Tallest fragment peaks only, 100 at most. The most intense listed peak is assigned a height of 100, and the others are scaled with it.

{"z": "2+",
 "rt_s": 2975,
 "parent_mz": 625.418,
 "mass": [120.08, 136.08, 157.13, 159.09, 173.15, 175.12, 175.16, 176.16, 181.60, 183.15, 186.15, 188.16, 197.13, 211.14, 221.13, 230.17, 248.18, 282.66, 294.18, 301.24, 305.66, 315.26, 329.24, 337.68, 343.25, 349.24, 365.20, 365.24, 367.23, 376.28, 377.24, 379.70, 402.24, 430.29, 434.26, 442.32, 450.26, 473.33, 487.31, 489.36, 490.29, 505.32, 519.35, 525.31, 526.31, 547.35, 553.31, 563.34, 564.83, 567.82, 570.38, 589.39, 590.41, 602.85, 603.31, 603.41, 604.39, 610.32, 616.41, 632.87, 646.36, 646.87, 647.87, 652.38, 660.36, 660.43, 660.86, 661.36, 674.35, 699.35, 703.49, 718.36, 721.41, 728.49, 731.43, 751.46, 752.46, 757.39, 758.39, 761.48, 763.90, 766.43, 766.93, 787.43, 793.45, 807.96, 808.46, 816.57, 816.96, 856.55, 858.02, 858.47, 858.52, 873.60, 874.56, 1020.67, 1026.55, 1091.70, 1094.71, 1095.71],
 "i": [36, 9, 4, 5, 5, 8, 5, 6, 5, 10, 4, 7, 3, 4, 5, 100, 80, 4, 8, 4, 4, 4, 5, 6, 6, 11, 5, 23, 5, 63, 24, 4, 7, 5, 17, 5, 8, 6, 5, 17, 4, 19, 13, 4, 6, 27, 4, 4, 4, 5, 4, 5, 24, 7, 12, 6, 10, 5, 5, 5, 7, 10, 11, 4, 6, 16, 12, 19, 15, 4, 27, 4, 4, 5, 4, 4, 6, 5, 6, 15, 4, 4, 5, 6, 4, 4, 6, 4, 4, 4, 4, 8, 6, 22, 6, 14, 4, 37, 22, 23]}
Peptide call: [TMT6plex]-FGLITIK[TMT6plex] (0.90); [TMT6plex]-FGILTLK[TMT6plex] (0.05)
I/L variants: identical fragment masses.
Theoretical neutral mass: 1248.8211 Da
Explained intensity: 40%
Cleavages seen: 6 of 6
Precursor neutral mass: 1248.821 Da
Order taken from the database: none
Fragment assignments, assuming the first: cleaved tag (230.17), y1 (376.28), F immonium (120.08), y4 (703.49), b3 (547.35), y3 (590.41), b1 (377.24), y6 (873.60), b2 (434.26), y2 (489.36), b4 (660.43), b5 (761.48), a3 (519.35), a1 (349.24), b6 (874.56), parent-H2O++ (616.41), y5 (816.57), b6-H2O (856.55)

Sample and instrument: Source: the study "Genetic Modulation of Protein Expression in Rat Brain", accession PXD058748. The sample was prepared from Rattus norvegicus. Sample details: material: whole brain. The digestion used trypsin. Instrument used: Orbitrap Fusion. Fragmentation used: HCD.